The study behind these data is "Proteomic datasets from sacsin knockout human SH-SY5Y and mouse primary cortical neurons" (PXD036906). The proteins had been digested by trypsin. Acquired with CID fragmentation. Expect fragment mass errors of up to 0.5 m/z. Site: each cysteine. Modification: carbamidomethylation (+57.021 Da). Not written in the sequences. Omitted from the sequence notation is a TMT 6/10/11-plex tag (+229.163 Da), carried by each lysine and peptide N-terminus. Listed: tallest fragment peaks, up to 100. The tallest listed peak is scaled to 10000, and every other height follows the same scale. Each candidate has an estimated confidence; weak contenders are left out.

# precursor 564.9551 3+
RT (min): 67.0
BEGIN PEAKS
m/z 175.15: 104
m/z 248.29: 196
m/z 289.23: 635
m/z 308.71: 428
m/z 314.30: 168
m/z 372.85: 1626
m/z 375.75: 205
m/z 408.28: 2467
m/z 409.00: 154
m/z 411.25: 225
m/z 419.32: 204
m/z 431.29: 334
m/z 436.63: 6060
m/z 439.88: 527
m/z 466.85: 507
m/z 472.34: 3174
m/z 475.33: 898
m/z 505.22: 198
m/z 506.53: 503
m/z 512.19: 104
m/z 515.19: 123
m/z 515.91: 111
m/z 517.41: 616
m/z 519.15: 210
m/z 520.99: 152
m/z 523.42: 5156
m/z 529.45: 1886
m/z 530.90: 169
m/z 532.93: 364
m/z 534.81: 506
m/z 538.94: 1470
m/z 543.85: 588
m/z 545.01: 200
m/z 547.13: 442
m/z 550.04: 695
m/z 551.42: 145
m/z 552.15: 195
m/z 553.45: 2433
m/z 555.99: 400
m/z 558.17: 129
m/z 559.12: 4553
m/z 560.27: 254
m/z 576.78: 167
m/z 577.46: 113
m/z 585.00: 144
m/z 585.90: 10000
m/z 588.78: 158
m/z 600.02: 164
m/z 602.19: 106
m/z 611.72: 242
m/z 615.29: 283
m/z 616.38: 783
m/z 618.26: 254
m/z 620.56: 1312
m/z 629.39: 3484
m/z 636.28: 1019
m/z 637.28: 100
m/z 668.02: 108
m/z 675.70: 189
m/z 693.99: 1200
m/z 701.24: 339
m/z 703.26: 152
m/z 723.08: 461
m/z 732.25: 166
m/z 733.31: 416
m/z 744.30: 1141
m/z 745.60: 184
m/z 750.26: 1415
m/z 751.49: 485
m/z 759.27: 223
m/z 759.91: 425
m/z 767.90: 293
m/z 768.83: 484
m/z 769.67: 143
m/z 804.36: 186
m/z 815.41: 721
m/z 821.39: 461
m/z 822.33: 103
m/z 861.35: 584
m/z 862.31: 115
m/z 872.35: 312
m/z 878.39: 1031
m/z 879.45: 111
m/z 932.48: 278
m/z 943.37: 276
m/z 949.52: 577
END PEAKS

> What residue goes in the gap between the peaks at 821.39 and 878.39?
A difference of 57.00 is observed; it matches glycine (G), residue mass 57.02.

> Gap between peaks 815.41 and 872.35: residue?
The step is 56.94; glycine (G) has residue mass 57.02 and matches it.

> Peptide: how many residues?
The peptide is 14 residues long.

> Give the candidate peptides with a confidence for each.
- DGDVQAGANLSFNR, 99%

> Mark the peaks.
b10^2: 585.90
b7^2: 436.63
y4: 523.42
precursor-H2O^3: 559.12
b11^2: 629.39
b8^2: 472.34
b6^2: 408.28
b9^2: 529.45
b5^2: 372.85
y6: 750.26
b11-H2O^2: 620.56
b12-H2O^2: 693.99
b5: 744.30
y8: 878.39
y5: 636.28
y9^2: 475.33
b4: 616.38
b6: 815.41
y2: 289.23
b3: 517.41
y9: 949.52
y8^2: 439.88
y7: 821.39
b13^2: 759.91
b7: 872.35
b8: 943.37
y7^2: 411.25
y8 13C: 879.45
y7 13C: 822.33
y5 13C: 637.28

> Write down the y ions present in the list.
y2, y4, y5, y6, y7, y8 and y9.